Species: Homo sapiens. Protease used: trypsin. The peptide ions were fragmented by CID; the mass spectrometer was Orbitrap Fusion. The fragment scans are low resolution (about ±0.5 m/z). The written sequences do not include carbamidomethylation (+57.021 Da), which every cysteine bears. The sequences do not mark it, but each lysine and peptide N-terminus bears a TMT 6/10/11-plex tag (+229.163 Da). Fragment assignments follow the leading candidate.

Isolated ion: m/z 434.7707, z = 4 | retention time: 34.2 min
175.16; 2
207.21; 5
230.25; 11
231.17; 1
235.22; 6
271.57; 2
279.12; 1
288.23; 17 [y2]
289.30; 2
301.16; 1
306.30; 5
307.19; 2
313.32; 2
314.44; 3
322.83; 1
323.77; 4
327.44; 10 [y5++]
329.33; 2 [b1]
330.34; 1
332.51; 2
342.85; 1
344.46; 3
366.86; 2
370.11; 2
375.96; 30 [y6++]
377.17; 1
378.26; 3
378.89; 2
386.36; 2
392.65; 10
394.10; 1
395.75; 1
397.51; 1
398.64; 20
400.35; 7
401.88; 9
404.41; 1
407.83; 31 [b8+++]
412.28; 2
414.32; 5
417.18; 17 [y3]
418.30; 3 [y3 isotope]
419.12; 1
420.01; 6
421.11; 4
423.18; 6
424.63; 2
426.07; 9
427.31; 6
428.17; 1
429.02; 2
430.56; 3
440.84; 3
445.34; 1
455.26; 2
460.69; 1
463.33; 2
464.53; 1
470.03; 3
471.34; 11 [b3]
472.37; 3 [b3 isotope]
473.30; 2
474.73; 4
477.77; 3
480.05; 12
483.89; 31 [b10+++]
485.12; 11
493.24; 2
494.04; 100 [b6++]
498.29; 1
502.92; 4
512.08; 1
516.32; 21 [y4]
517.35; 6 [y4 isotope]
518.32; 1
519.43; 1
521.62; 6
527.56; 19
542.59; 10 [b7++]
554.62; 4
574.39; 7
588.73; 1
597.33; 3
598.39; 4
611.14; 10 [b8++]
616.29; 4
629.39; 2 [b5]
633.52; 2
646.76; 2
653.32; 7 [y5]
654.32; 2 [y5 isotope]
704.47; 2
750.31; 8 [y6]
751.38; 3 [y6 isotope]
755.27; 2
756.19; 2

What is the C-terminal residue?
R (arginine).

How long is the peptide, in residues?
The peptide has 12 residues.

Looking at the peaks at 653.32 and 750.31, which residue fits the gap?
A gap of 96.99 fits proline (P), residue mass 97.05.

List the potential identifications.
VAAASKPHVEIR
Estimated probability: 99%

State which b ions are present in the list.
b1, b3, b5, b6, b7, b8 and b10.

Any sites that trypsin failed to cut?
Missed sites: 0.

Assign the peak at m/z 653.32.
The ion y5 accounts for m/z 653.32: the last 5 residues (HVEIR), charge 1+.